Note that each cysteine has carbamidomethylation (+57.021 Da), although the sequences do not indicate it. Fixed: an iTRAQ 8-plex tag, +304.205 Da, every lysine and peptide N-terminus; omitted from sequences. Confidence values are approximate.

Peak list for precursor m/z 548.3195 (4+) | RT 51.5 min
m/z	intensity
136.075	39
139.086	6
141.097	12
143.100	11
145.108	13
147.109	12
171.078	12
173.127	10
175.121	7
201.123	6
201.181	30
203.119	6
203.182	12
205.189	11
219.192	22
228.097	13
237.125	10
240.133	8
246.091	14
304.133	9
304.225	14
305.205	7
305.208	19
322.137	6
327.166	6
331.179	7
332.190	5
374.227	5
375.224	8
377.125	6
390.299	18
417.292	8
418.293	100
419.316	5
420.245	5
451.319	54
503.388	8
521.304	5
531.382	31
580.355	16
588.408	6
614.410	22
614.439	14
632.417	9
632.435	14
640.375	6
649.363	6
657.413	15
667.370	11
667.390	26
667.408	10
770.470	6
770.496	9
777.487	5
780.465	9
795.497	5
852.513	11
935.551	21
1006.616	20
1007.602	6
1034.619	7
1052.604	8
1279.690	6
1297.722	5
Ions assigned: y1 451.319, y2 580.355, y3 667.390, y4 780.465, y7 1007.602, b1 418.293, b2 531.382, b3 632.435, b4 795.497, b5 852.513, b10 1297.722, b3-H2O 614.410, b4-H2O 777.487, b6-H2O 935.551, b7-H2O 1034.619, b10-H2O 1279.690, a1 390.299, a2 503.388, int. TV-CO 173.127, int. TV 201.123, int. MGG 246.091, int. TYG 322.137, immonium Y 136.075
Best candidate: LITYGTVMGGLLSEK - 0.99
Monoisotopic mass: 2189.2591 Da; Explained intensity: 51%; Residues the ladder does not order: T6-M8

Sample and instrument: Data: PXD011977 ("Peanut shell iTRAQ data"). Species sampled: Arachis hypogaea. Sample details: run type: fraction series; material: shell; extract: high-pH reversed-phase peptide fraction; itraq channels: mixed treatment conditions. Peptides were generated by digestion with trypsin. Measured on TripleTOF 5600.